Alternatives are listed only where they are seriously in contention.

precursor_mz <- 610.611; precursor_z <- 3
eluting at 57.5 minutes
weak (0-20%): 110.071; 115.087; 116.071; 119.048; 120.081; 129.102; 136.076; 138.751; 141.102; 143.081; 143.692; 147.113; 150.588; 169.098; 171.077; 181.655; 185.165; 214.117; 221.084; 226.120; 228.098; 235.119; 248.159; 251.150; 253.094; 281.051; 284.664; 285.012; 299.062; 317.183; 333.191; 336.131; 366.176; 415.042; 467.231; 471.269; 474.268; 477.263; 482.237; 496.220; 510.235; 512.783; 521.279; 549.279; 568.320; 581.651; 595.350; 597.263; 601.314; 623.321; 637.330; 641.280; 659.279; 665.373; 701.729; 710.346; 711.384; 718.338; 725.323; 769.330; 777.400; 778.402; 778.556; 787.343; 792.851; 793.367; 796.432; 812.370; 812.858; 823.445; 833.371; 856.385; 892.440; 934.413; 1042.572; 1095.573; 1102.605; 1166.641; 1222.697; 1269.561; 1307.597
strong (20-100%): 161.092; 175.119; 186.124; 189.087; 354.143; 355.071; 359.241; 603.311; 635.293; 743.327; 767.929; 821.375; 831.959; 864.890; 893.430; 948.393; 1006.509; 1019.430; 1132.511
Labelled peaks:
y1 175.119
y3 359.241
y4 474.268
y5 603.311
y6 718.338
y7 833.371
y8 948.393
y9 1019.430
y10 1132.511
y11(2+) 635.293
y13(2+) 743.327
y15(2+) 821.375
y16(2+) 864.890
b2 189.087
y15-18(2+) 812.370
y15-17(2+) 812.858
b2-18 171.077
b3-18 228.098
a2 161.092
internal HL 251.150
internal DH 253.094
internal TDH-18 336.131
internal TDH 354.143
internal DHL 366.176
imm. H 110.071
Interpretation: TSGVTDHLADDDEDALR
Conf.: confident, 99%
Molecular formula: C73H116N22O33
Monoisotopic mass: 1828.8075 Da
Intensity explained: 44%
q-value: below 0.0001
Species: Mycobacterium tuberculosis
Neutral mass: 1828.811 Da
Another precursor seems to contribute: HTEAGYQFVNSPHITK, charge 3, m/z 610.30; its peaks: y1 147.113, y2 248.159, b5 496.220, b6 659.279, b7 787.343, y7 796.432, b8 934.413, y9 1042.572

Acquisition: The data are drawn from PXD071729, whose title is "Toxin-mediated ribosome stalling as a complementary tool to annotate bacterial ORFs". This sample is of Mycobacterium tuberculosis H37Rv origin. The protease used was trypsin. Run on Orbitrap Eclipse.